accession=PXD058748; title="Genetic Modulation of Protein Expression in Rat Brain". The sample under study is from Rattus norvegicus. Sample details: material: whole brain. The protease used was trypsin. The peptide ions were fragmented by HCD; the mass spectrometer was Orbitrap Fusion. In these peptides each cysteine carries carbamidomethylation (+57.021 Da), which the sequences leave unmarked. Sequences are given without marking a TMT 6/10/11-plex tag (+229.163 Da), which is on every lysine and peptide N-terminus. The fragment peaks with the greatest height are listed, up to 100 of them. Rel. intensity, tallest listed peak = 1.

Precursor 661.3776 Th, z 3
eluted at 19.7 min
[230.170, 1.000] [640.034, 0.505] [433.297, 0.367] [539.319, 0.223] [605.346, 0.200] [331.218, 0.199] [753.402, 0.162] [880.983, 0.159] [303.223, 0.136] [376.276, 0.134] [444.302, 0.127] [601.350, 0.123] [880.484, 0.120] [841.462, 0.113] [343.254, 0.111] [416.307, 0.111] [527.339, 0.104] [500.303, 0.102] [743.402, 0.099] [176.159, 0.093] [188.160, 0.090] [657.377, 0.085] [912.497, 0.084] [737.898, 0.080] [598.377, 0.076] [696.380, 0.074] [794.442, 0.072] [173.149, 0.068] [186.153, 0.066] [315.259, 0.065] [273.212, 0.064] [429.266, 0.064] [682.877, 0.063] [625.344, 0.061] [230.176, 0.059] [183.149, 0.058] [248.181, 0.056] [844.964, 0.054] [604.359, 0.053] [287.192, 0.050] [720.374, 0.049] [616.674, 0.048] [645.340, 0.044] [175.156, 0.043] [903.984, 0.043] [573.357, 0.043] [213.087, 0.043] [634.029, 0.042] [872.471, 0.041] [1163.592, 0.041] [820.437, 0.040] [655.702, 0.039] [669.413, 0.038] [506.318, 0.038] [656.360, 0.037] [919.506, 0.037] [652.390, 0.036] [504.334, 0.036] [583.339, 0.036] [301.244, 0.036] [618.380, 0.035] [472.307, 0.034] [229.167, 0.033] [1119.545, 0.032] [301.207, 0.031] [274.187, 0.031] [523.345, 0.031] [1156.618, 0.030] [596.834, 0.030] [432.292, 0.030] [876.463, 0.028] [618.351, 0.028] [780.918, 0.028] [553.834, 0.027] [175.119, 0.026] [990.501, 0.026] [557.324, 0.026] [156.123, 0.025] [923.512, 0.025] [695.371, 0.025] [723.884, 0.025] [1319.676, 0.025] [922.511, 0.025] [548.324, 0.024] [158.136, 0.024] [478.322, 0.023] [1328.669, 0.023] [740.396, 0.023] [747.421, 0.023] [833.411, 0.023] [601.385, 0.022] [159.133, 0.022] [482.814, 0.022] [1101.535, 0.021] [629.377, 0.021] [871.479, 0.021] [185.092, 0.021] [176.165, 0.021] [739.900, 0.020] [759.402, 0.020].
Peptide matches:
- LYKENEENQK, 0.90
Chemical formula: C79[13C]12H147N18[15N]3O27; Explained intensity: 27%; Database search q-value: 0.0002; Precursor neutral mass: 1981.111 Da; Order taken from the database: none
Fragment matches:
230.170: whole tag
315.259: a1
343.254: b1
376.276: y1
432.292: b3^2
478.322: a2
504.334: y2
506.318: b2
553.834: b5^2
601.350: y3-17
618.351: b6^2
618.380: y3
655.702: precursor-17^3
682.877: b7^2
739.900: b8^2
740.396: b8^2 iso1
747.421: y4
820.437: y9^2
876.463: y5
990.501: y6
1101.535: y7-18
1119.545: y7